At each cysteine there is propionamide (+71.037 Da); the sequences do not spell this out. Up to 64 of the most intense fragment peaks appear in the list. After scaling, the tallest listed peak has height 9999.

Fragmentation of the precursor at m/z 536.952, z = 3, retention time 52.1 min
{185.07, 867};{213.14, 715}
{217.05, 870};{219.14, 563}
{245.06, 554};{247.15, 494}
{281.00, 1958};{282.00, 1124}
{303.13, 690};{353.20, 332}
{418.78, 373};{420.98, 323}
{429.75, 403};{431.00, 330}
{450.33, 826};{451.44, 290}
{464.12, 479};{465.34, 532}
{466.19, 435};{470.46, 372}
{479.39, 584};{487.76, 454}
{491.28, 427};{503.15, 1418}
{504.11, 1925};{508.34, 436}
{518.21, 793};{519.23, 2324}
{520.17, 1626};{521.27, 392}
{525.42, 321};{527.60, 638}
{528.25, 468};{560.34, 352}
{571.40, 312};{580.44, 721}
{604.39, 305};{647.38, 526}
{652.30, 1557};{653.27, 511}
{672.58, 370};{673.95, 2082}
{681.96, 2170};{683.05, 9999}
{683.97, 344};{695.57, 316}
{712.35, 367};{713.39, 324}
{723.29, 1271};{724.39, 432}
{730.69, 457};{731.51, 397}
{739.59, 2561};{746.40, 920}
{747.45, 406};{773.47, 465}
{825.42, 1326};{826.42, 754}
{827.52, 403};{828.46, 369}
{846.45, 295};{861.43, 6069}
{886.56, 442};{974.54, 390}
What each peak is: y3 +GAR = 303.13; y4 +F = 450.33; y6 +DS = 652.30; y7 +A = 723.29; y8^2 +I = 418.78; y12^2 = 647.38; y13^2 +A = 683.05; y14^2 +L = 739.59; b2 +ML = 245.06; b7 = 773.47; b8 +I = 886.56; b9^2 +A = 479.39; b11^2 +DS = 580.44; y5-H2O = 519.23; a2 = 217.05; y4 iso1 = 451.44; y6 iso1 = 653.27; y7 iso1 = 724.39
Possible sequences:
- MLADKITIADSFGAR (confident, 99%)
Chemical formula: C70H117N19O22S; Monoisotopic mass: 1607.8341 Da; Matched intensity: 41%; Bonds covered: 8 of 14; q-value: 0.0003; Measured neutral mass: 1607.834 Da; Residues the ladder does not order: D4-T7, D10-S11, G13-R15

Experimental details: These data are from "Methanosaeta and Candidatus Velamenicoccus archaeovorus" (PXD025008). Recorded for this sample: run type: fraction series; organism: Methanosaeta and Candidatus Velamenicoccus archaeovorus (enrichment culture); material: cells; medium: methanogenic medium with limonene as carbon source; extract: 10 000 S pellet (10kS cells); fraction: gel slice 10. Digested with trypsin. MS instrument: LTQ Orbitrap Velos | fragmentation: CID. The fragment scans are low resolution (about ±0.5 m/z).